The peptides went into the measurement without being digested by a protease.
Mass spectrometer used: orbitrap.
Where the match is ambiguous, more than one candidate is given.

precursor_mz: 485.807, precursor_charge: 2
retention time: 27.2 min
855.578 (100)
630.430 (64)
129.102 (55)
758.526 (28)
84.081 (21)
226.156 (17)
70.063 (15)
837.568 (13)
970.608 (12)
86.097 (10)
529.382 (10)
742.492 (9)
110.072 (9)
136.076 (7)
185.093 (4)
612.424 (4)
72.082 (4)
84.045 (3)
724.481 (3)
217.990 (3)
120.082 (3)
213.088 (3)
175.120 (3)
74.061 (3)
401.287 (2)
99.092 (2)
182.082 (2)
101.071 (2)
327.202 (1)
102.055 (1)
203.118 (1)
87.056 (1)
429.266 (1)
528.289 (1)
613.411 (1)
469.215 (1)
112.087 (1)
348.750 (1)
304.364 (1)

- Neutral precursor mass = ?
  969.599 Da, where the mass equals 2 times (m/z − 1.00728).

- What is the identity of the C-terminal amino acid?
  It is leucine or isoleucine (L/I).

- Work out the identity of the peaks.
  imm(P) 70.063 | imm(T) 74.061 | imm(K-NH3) 84.081 | imm(L/I) 86.097 | imm(R-NH3) 112.087 | a2 185.093 | b2 213.088 | internal PK 226.156 | internal PKT 327.202 | y3 401.287 | y4 529.382 | y5-H2O 612.424 | y5 630.430 | internal PKTKRI 724.481 | y6 758.526 | y7-H2O 837.568 | y7 855.578 | parent 970.608

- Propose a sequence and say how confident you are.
  DPKTKRIL
Certainty: 85%
Alternatives: DPKTLIRK - 15%

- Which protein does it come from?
  Interstitial collagenase (MMP1, P03956), residues 448 to 455.